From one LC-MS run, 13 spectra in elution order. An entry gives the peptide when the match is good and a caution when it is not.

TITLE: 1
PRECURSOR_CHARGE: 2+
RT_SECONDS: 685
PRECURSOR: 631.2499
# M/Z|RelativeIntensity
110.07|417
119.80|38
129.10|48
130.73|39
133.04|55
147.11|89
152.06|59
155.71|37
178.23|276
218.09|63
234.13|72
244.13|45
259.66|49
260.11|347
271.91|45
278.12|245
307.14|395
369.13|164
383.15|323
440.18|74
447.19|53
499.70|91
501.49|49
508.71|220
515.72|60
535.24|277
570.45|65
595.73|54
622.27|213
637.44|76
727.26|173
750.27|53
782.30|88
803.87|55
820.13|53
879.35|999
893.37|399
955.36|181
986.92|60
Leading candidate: AC[Propionamide]HPC[Carbamidomethyl]SPMC[Carbamidomethyl]K [90%]
PTMs: propionamide on C2, carbamidomethylation on C5 and carbamidomethylation on C9
Elemental formula: C49H80N16O15S4
Monoisotopic mass: 1260.4872 Da
Precursor error: -1.5 ppm
Explained intensity: 62%
Bond coverage: 8 of 9
Protein match: Receptor tyrosine-protein kinase erbB-2 (ERBB2, P04626)
Protein positions: 191-200
Peaks accounted for: 110.07 H immonium, 129.10 y1-H2O+, 133.04 C(cam) immonium, 147.11 y1+, 218.09 a2+, 307.14 y2+, 383.15 b3+, 440.18 y7++, 499.70 y8-H2O++, 508.71 y8++, 535.24 y4+, 595.73 y9++, 622.27 y5+, 727.26 b6+, 782.30 y6+, 879.35 y7+, 955.36 b8+

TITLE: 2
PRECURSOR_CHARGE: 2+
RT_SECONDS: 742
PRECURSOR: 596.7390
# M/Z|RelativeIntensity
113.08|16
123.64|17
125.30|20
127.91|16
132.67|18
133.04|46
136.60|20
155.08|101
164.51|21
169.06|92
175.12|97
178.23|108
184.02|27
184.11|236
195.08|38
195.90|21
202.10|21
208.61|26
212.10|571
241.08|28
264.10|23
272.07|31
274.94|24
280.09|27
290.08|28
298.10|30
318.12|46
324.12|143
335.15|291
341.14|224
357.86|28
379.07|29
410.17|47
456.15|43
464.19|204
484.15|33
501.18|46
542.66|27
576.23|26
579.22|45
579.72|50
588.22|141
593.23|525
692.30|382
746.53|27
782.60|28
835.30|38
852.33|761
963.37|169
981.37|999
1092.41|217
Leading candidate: [Delta:H(2)C(2)]-GQEC[Carbamidomethyl]VEEC[Carbamidomethyl]R [85%]
PTMs: an acetaldehyde adduct on the N-terminus, carbamidomethylation on C4 and carbamidomethylation on C8
Monoisotopic mass: 1191.4649 Da
Precursor error: -1.2 ppm
Explained intensity: 84%
Bond coverage: 7 of 8
Protein match: Receptor tyrosine-protein kinase erbB-2 (ERBB2, P04626)
Protein positions: 537-545
Peaks accounted for: 133.04 C(cam) immonium, 175.12 y1+, 184.11 a2+, 195.08 b2-NH3+, 212.10 b2+, 272.07 EC[Carbamidomethyl]-H2O internal, 290.08 EC[Carbamidomethyl] internal, 318.12 y2-NH3+, 324.12 b3-NH3+, 335.15 y2+, 341.14 b3+, 464.19 y3+, 484.15 b4-NH3+, 501.18 b4+, 588.22 prec-NH3++, 593.23 y4+, 692.30 y5+, 835.30 y6-NH3+, 852.33 y6+, 963.37 y7-H2O+, 981.37 y7+, 1092.41 y8-NH3+

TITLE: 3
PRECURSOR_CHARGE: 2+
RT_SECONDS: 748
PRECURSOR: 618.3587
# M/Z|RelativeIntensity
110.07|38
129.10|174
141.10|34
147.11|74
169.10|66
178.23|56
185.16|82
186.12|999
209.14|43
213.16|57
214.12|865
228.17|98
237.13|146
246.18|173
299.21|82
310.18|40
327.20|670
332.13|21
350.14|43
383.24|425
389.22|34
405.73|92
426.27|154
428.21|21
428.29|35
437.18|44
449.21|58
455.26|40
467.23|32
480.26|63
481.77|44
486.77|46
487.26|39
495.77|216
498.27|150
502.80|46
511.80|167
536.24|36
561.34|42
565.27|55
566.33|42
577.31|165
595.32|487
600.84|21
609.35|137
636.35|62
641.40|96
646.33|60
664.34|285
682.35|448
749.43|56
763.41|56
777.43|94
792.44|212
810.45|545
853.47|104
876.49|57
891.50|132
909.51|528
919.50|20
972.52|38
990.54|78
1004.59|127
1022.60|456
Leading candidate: NVLVKSPN[Deamidated]HVK [99%]
PTMs: deamidation on N8
Elemental formula: C55H94N16O16
Monoisotopic mass: 1234.7034 Da
Precursor error: -0.4 ppm
Explained intensity: 90%
Bond coverage: 10 of 10
Peaks accounted for: 110.07 H immonium, 129.10 y1-H2O+, 147.11 y1+, 185.16 VL-CO internal, 186.12 a2+, 209.14 HV-CO internal, 213.16 VL internal, 214.12 b2+, 228.17 y2-H2O+, 237.13 HV internal, 246.18 y2+, 299.21 a3+, 310.18 b3-NH3+, 327.20 b3+, 350.14 PN[Deamidated]H internal, 383.24 y3+, 405.73 y7++, 426.27 b4+, 428.21 KSPN[Deamidated] internal, 428.29 LVKS internal, 437.18 SPN[Deamidated]H internal, 449.21 PN[Deamidated]HV internal, 455.26 y8++, 480.26 y4-H2O+, 486.77 b9-H2O++, 487.26 b9-NH3++, 495.77 b9++, 498.27 y4+, 502.80 y9-H2O++, 511.80 y9++, 561.34 y10++, 595.32 y5+, 609.35 prec-H2O++, 641.40 b6+, 664.34 y6-H2O+, 682.35 y6+, 792.44 y7-H2O+, 810.45 y7+, 853.47 b8+, 891.50 y8-H2O+, 909.51 y8+, 972.52 b9-H2O+, 990.54 b9+, 1004.59 y9-H2O+, 1022.60 y9+

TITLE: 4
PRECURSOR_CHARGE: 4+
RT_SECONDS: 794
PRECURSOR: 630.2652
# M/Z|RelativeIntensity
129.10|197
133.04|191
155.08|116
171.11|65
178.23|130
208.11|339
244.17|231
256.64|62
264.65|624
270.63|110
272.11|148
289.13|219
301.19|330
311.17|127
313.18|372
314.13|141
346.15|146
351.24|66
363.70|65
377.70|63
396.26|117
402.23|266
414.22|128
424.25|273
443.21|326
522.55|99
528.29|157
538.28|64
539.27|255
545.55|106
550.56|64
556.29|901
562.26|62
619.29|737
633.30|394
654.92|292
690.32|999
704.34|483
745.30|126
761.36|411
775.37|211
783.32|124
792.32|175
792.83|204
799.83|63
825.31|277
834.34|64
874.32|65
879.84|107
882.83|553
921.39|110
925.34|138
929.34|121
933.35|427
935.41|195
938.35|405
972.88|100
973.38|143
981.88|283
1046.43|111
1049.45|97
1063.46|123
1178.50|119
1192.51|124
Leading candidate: C[Carbamidomethyl]KGPLPTDC[Carbamidomethyl]C[Carbamidomethyl]HEQC[Propionamide]AAGC[Carbamidomethyl]TGPK [90%]
PTMs: carbamidomethylation on C1, carbamidomethylation on C9, carbamidomethylation on C10, propionamide on C14 and carbamidomethylation on C18
Elemental formula: C99H160N32O35S5
Monoisotopic mass: 2517.0327 Da
Precursor error: -0.4 ppm
Explained intensity: 66%
Bond coverage: 18 of 21
Protein match: Receptor tyrosine-protein kinase erbB-2 (ERBB2, P04626)
Protein positions: 227-248
Peaks accounted for: 129.10 y1-H2O+, 133.04 a1+, 155.08 GP internal, 244.17 y2+, 272.11 b2-NH3+, 289.13 b2+, 301.19 y3+, 314.13 PTD internal, 346.15 b3+, 377.70 b7++, 396.26 KGPL internal, 402.23 y4+, 443.21 b4+, 528.29 a5+, 538.28 b5-H2O+, 539.27 b5-NH3+, 556.29 b5+, 562.26 y5+, 619.29 y6+, 654.92 y17+++, 690.32 y7+, 745.30 y13++, 761.36 y8+, 783.32 b13-H2O++, 792.32 b13++, 792.83 b13++ M+1, 825.31 y14++, 874.32 y15-NH3++, 882.83 y15++, 933.35 y16++, 935.41 y9+, 972.88 y17-H2O++, 973.38 y17-NH3++, 981.88 y17++, 1046.43 y10-NH3+, 1063.46 y10+, 1192.51 y11+

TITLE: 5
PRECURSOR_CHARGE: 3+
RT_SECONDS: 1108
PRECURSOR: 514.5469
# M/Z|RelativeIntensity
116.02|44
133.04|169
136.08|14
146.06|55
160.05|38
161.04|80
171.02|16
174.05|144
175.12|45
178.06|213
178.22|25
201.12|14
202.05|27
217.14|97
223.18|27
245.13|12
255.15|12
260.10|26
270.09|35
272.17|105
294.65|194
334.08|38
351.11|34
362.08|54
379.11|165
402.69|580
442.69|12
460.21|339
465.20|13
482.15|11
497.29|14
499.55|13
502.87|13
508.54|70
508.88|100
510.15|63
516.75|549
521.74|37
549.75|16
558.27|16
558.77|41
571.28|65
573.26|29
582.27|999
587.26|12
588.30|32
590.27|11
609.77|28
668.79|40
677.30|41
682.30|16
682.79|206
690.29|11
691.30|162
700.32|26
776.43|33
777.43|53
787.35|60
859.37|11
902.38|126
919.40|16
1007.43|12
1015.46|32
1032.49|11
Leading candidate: C[Carbamidomethyl]W[Dioxidation]MIDSEC[Carbamidomethyl]RPR [90%]
PTMs: carbamidomethylation on C1, dioxidation on W2 and carbamidomethylation on C8
Elemental formula: C61H96N20O21S3
Monoisotopic mass: 1540.6221 Da
Precursor error: -2.1 ppm
Explained intensity: 77%
Bond coverage: 8 of 10
Protein match: Receptor tyrosine-protein kinase erbB-2 (ERBB2, P04626)
Protein positions: 958-968
Peaks accounted for: 133.04 a1+, 175.12 y1+, 217.14 MI-CO internal, 245.13 MI internal, 255.15 y2-NH3+, 272.17 y2+, 294.65 y4++, 351.11 a2+, 379.11 b2+, 402.69 y6++, 460.21 y7++, 482.15 a3+, 508.54 prec-H2O+++, 508.88 prec-H2O+++ M+1, 510.15 b3+, 516.75 y8++, 571.28 y4-NH3+, 573.26 y9-H2O++, 582.27 y9++, 588.30 y4+, 682.30 y10-H2O++, 682.79 y10-NH3++, 691.30 y10++, 700.32 y5-NH3+, 787.35 y6-NH3+, 902.38 y7-NH3+, 919.40 y7+, 1015.46 y8-NH3+, 1032.49 y8+

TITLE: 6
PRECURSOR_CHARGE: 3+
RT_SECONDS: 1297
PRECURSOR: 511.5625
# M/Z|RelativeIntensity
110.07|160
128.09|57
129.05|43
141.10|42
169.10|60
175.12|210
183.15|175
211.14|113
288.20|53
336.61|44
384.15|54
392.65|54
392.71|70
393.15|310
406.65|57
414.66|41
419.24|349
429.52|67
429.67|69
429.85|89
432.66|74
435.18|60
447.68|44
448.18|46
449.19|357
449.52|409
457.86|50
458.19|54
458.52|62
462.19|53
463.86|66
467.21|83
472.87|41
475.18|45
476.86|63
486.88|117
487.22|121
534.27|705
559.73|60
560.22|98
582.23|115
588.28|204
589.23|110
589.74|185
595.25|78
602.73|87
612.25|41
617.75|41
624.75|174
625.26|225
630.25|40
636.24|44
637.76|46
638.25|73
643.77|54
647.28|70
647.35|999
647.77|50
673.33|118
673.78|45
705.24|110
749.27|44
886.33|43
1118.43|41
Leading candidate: LPASPETHLDMLR and an iron(III) ion in place of three protons (+52.911 Da), position not fixed by the fragments [90%]
Protein match: Receptor tyrosine-protein kinase erbB-2 (ERBB2, P04626)
Protein positions: 35-47
Peaks accounted for: 110.07 H immonium, 175.12 y1+, 183.15 a2+, 211.14 b2+, 288.20 y2+, 392.71 y6++, 419.24 y3+, 534.27 y4+, 647.35 y5+, 749.27 b7+, 886.33 b8+

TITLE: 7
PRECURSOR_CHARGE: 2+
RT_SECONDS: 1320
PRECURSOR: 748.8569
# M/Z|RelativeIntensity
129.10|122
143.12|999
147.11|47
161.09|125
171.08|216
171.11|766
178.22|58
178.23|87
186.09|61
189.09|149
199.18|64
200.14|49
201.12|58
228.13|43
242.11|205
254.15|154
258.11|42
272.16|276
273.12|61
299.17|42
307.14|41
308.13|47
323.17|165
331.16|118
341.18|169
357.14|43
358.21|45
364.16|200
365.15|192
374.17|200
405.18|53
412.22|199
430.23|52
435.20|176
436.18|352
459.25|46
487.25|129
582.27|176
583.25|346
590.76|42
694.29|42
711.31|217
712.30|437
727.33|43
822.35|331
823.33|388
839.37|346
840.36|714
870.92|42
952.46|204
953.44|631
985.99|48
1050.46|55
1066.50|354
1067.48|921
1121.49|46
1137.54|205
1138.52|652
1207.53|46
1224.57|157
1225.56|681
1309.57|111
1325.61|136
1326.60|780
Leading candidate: AVTSANIQ[Deamidated]EFAGC[Carbamidomethyl]K [50%]; alternatively AVTSAN[Deamidated]IQEFAGC[Carbamidomethyl]K [5%]
Too few site-determining ions to place the modification firmly.
Peaks accounted for (first sequence): 129.10 y1-H2O+, 143.12 a2+, 147.11 y1+, 161.09 TS-CO internal, 171.08 TS-H2O internal, 171.11 b2+, 186.09 AN internal, 189.09 TS internal, 200.14 NI-CO internal, 201.12 VT internal, 228.13 NI internal, 254.15 b3-H2O+, 272.16 b3+, 273.12 SAN internal, 299.17 ANI internal, 307.14 y2+, 341.18 b4-H2O+, 364.16 y3+, 374.17 TSAN internal, 405.18 EFAG internal, 412.22 b5-H2O+, 430.23 b5+, 435.20 y4+, 582.27 y5+, 694.29 y6-NH3+, 711.31 y6+, 822.35 y7-H2O+, 823.33 y7-NH3+, 840.36 y7+, 953.44 y8+, 1050.46 y9-NH3+, 1067.48 y9+, 1121.49 y10-NH3+, 1138.52 y10+, 1207.53 y11-H2O+, 1225.56 y11+, 1309.57 y12-NH3+, 1326.60 y12+

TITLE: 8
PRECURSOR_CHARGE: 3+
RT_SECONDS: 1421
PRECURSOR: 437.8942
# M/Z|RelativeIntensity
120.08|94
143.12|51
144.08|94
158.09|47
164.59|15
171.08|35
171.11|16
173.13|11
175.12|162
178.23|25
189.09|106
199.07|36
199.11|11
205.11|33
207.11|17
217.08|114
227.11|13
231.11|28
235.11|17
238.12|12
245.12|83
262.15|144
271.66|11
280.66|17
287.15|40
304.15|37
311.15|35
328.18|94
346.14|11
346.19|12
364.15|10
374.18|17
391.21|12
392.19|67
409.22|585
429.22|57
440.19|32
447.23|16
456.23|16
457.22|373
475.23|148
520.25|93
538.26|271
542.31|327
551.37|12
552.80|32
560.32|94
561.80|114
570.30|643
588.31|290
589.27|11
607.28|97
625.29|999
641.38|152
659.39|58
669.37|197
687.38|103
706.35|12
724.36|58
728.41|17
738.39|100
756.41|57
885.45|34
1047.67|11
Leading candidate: [Acetyl]-FRELVSEFSR [90%]
PTMs: acetylation on the N-terminus
Elemental formula: C59H90N16O18
Monoisotopic mass: 1310.6619 Da
Precursor error: -0.9 ppm
Explained intensity: 83%
Bond coverage: 9 of 9
Protein match: Receptor tyrosine-protein kinase erbB-2 (ERBB2, P04626)
Protein positions: 969-978
Peaks accounted for: 120.08 F immonium, 158.09 y1-NH3+, 164.59 b2-H2O++, 175.12 y1+, 189.09 SE-CO internal, 199.07 SE-H2O internal, 205.11 y3++, 207.11 FS-CO internal, 217.08 SE internal, 235.11 FS internal, 238.12 b3++, 245.12 y2-NH3+, 262.15 y2+, 304.15 y5-H2O++, 328.18 b2-H2O+, 346.14 SEF-H2O internal, 346.19 b2+, 364.15 SEF internal, 391.21 y3-H2O+, 392.19 y3-NH3+, 409.22 y3+, 447.23 a3+, 457.22 b3-H2O+, 475.23 b3+, 520.25 y4-H2O+, 538.26 y4+, 552.80 y9-H2O++, 560.32 a4+, 561.80 y9++, 570.30 b4-H2O+, 588.31 b4+, 607.28 y5-H2O+, 625.29 y5+, 659.39 a5+, 669.37 b5-H2O+, 687.38 b5+, 706.35 y6-H2O+, 724.36 y6+, 756.41 b6-H2O+, 885.45 b7-H2O+

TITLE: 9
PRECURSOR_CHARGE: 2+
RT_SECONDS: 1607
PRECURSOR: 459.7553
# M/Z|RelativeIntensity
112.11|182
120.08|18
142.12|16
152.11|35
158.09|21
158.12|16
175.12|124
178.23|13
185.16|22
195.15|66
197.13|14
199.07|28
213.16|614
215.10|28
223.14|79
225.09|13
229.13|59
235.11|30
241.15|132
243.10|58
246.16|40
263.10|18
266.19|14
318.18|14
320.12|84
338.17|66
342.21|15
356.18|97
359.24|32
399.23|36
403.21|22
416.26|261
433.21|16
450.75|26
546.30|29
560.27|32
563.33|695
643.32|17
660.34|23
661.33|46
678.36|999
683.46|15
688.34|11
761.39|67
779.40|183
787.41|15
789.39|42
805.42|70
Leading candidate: [Delta:H(2)C(2)]-ITDFGLAR [75%]
Peaks accounted for: 112.11 a1+, 120.08 F immonium, 158.09 y1-NH3+, 175.12 y1+, 213.16 a2+, 223.14 b2-H2O+, 229.13 y2-NH3+, 235.11 DF-CO internal, 241.15 b2+, 246.16 y2+, 263.10 DF internal, 318.18 FGL internal, 320.12 DFG internal, 338.17 b3-H2O+, 342.21 y3-NH3+, 356.18 b3+, 359.24 y3+, 399.23 y4-NH3+, 416.26 y4+, 433.21 DFGL internal, 450.75 prec-H2O++, 546.30 y5-NH3+, 560.27 b5+, 563.33 y5+, 660.34 y6-H2O+, 661.33 y6-NH3+, 678.36 y6+, 761.39 y7-H2O+, 779.40 y7+

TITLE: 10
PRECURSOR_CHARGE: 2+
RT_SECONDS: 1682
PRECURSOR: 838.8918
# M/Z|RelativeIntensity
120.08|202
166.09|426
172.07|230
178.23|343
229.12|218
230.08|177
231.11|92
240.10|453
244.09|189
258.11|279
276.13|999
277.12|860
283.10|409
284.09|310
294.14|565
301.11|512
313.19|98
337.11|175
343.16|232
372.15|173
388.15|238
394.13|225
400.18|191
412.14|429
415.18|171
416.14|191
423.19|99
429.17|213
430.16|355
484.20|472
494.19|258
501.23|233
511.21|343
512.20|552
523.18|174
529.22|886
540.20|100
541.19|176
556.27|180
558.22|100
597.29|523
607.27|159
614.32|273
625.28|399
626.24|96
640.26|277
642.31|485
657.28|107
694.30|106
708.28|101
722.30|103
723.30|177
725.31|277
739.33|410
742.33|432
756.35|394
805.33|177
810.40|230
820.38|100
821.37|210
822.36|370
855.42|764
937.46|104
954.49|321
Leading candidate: LGEDNINVVEGNEQF [99%]
PTMs: none
Elemental formula: C71H109N19O28
Monoisotopic mass: 1675.7689 Da
Precursor error: +0.1 ppm
Explained intensity: 69%
Bond coverage: 9 of 14
Protein match: Serine protease 1 (PRSS1, P00760)
Protein positions: 73-87
Peaks accounted for: 120.08 F immonium, 166.09 y1+, 172.07 GN internal, 229.12 VE internal, 230.08 DN internal, 240.10 EQ-H2O internal, 244.09 NE internal, 258.11 EQ internal, 276.13 y2-H2O+, 277.12 y2-NH3+, 283.10 EGN-H2O internal, 294.14 y2+, 301.11 EGN internal, 313.19 NVV internal, 343.16 DNI internal, 372.15 NEQ internal, 400.18 VEGN internal, 415.18 b4+, 416.14 GEDN internal, 423.19 y3+, 429.17 GNEQ internal, 430.16 EGNE internal, 501.23 a5+, 511.21 b5-H2O+, 512.20 b5-NH3+, 529.22 b5+, 614.32 a6+, 625.28 b6-NH3+, 642.31 b6+, 723.30 y6+, 739.33 b7-NH3+, 756.35 b7+, 805.33 y7-NH3+, 822.36 y7+, 855.42 b8+, 937.46 b9-NH3+, 954.49 b9+

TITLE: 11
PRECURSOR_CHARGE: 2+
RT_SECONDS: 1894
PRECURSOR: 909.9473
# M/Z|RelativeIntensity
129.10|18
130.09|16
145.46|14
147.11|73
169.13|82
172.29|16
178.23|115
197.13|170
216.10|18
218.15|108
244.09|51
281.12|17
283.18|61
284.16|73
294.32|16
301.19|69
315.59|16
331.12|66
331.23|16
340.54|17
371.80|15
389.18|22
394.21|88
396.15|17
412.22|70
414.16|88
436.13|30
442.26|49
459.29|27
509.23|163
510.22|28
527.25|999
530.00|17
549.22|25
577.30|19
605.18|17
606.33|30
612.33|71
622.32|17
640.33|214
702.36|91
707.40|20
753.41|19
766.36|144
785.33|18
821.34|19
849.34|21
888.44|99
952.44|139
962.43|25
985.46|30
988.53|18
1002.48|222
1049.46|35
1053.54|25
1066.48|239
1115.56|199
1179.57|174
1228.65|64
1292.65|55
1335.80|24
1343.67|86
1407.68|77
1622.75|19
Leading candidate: [Delta:H(2)C(2)]-LGSQDLLNWC[Carbamidomethyl]M[Oxidation]QIAK [80%]
Peaks accounted for: 129.10 y1-H2O+, 130.09 y1-NH3+, 147.11 y1+, 169.13 a2+, 197.13 b2+, 216.10 SQ internal, 218.15 y2+, 244.09 QD internal, 284.16 b3+, 331.12 SQD internal, 331.23 y3+, 389.18 M[Oxidation]QI internal, 394.21 b4-H2O+, 412.22 b4+, 436.13 C[Carbamidomethyl]M[Oxidation]Q internal, 442.26 y4-NH3+, 459.29 y4+, 509.23 b5-H2O+, 510.22 b5-NH3+, 527.25 b5+, 549.22 C[Carbamidomethyl]M[Oxidation]QI internal, 606.33 y5+, 612.33 a6+, 622.32 b6-H2O+, 640.33 b6+, 702.36 y6-CH4SO+, 753.41 b7+, 766.36 y6+, 888.44 y7-CH4SO+, 952.44 y7+, 1002.48 y8-CH4SO+, 1049.46 y8-NH3+, 1053.54 b9+, 1066.48 y8+, 1115.56 y9-CH4SO+, 1179.57 y9+, 1228.65 y10-CH4SO+, 1292.65 y10+, 1343.67 y11-CH4SO+, 1407.68 y11+

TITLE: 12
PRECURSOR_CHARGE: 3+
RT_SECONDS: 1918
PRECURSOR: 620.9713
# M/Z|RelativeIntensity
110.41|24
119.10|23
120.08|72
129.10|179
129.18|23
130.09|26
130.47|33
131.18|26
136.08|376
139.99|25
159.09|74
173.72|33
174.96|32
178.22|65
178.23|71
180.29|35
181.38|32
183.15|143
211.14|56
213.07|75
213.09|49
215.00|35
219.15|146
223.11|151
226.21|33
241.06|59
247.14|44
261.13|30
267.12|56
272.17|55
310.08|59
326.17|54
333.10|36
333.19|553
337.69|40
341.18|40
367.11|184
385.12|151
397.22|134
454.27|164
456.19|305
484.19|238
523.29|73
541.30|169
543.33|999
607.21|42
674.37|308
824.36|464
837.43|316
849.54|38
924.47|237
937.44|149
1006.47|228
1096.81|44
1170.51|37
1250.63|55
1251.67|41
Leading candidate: C[Pyro-carbamidomethyl]PSGVKPDLSYMPIWK [75%]
Peaks accounted for: 129.10 y1-H2O+, 130.09 y1-NH3+, 136.08 Y immonium, 159.09 W immonium, 183.15 PI-CO internal, 211.14 PI internal, 213.07 a2+, 213.09 PD internal, 241.06 b2+, 272.17 y4++, 310.08 b3-H2O+, 326.17 PDL internal, 333.19 y2+, 337.69 y5++, 341.18 KPD internal, 367.11 b4-H2O+, 385.12 b4+, 397.22 PIW internal, 454.27 KPDL internal, 456.19 a5+, 484.19 b5+, 543.33 y4+, 674.37 y5+, 824.36 b8+, 837.43 y6+, 924.47 y7+, 937.44 b9+, 1006.47 b10-H2O+, 1170.51 b11-NH3+

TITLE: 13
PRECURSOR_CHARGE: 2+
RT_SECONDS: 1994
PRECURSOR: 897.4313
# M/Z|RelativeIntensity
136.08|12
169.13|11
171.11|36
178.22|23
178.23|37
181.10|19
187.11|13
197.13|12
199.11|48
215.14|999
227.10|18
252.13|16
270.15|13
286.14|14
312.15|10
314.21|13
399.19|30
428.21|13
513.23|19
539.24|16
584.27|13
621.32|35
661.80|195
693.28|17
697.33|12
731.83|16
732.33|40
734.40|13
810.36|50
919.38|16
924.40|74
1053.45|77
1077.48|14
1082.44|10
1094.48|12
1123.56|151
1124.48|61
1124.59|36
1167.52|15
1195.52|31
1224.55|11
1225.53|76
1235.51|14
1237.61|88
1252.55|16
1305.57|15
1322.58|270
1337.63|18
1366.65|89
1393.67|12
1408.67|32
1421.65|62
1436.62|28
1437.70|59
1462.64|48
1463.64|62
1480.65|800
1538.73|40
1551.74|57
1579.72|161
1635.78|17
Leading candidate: GTPTAENPEYLGLDVPV + a sodium ion in place of a proton (+21.982 Da) (site open) [90%]
Protein match: Receptor tyrosine-protein kinase erbB-2 (ERBB2, P04626)
Protein positions: 1239-1255
Peaks accounted for: 136.08 Y immonium, 171.11 LG internal, 181.10 TP-H2O internal, 197.13 y2-H2O+, 199.11 TP internal, 215.14 y2+, 252.13 PTA-H2O internal, 270.15 PTA internal, 286.14 GLD internal, 312.15 DVP internal, 314.21 y3+, 399.19 PTAE internal, 428.21 b5+, 513.23 PTAEN internal, 539.24 b6-H2O+, 919.38 b9+, 1082.44 b10+, 1123.56 y10+, 1195.52 b11+, 1224.55 a12+, 1235.51 b12-NH3+, 1237.61 y11+, 1252.55 b12+, 1366.65 y12+, 1437.70 y13+, 1462.64 b14-H2O+, 1463.64 b14-H2O+ M+1, 1480.65 b14+, 1538.73 y14+, 1551.74 a15+, 1579.72 b15+, 1635.78 y15+

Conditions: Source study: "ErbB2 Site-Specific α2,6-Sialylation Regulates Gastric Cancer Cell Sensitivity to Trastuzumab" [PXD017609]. Sample origin: Homo sapiens. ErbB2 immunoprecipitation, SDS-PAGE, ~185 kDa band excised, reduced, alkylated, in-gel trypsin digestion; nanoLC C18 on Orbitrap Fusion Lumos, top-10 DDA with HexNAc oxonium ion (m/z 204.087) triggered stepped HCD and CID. Experimental condition: material: ErbB2 immunoprecipitate, gel band. Digested with trypsin. The fragmentation method was HCD.